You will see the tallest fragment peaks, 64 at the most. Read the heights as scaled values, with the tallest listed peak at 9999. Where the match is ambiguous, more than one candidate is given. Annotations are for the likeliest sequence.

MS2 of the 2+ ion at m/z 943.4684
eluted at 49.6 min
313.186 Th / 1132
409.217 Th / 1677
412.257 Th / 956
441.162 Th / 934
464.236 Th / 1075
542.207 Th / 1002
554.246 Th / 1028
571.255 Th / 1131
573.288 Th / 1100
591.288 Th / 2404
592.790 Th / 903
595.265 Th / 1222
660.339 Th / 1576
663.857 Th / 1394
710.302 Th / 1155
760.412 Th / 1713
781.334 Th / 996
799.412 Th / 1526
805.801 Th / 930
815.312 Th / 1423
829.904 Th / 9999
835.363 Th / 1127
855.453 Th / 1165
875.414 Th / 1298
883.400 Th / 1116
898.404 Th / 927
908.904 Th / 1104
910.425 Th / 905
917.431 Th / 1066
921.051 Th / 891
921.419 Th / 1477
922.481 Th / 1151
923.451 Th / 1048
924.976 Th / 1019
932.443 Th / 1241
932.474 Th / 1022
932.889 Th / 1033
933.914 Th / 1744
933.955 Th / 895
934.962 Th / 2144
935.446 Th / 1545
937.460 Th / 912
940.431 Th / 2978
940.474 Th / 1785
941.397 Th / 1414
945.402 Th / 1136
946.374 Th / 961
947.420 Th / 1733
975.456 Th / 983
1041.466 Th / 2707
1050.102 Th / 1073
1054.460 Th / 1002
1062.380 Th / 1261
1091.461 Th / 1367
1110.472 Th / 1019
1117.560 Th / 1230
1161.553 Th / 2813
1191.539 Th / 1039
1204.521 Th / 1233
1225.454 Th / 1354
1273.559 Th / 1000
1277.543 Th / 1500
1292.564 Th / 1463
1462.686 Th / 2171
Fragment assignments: 409.217 is y3, 760.412 is y6, 1117.560 is y9, 1462.686 is y12, 829.904 is y14++, 898.404 is b8, 934.962 is parent-NH3++
Proposed peptide: LNPVTEDEDLHTIFSR, 90%
Chemical formula: C82H128N22O29; Error: +0.3 ppm; Share of listed intensity explained: 21%; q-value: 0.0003; Neutral mass: 1884.922 Da

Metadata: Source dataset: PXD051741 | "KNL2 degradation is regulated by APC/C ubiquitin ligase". The sample was obtained from Arabidopsis thaliana. Conditions of this sample: extract: IgG bead affinity purification, in-gel tryptic digest. The protease here was trypsin. The mass spectrometer used for acquisition was maXis.